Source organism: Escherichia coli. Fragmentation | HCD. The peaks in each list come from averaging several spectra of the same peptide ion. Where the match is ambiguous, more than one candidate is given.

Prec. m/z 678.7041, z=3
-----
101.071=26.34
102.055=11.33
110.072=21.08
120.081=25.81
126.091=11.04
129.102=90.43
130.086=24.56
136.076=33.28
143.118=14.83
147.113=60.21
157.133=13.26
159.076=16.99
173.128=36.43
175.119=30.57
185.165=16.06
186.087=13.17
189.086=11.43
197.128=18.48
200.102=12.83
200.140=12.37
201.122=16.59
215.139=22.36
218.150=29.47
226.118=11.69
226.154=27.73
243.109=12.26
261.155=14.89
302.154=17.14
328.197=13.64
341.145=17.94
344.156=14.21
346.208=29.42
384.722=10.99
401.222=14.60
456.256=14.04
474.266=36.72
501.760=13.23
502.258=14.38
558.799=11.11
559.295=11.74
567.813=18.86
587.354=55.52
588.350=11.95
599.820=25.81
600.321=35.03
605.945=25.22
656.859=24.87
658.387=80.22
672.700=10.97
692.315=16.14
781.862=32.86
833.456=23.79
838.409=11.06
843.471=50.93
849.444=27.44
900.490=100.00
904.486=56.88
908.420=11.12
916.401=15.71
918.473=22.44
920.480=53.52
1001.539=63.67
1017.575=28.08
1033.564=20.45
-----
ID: KGYIN[Oxidation]SLGALTGGQALQQAK - 0.99
Explained intensity: 60% | Source protein: Isocitrate lyase (aceA, P0A9G6) | Residues: 63-82 | Organism: Escherichia coli | Residues whose order the peaks leave open: K1-G8, G13-Q14
Peaks accounted for: 101.071 = imm. Q | 129.102 = y1-18 | 130.086 = y1-17 | 136.076 = imm. Y | 147.113 = y1 | 159.076 = internal-TG | 186.087 = internal-GQ | 197.128 = internal-LT-18 | 200.102 = internal-QA | 200.140 = y2-18 | 201.122 = y2-17 | 215.139 = internal-LT | 218.150 = y2 | 243.109 = internal-GGQ | 328.197 = y3-18 | 344.156 = internal-TGGQ | 346.208 = y3 | 456.256 = y4-18 | 474.266 = y4 | 558.799 = b11-18^2+ | 559.295 = b11-17^2+ | 567.813 = b11^2+ | 587.354 = y5 | 588.350 = y5 isotope | 658.387 = y6 | 672.700 = parent-18^3+ | 843.471 = y8 | 849.444 = b8 | 900.490 = y9 | 920.480 = b9 | 1001.539 = y10 | 1033.564 = b10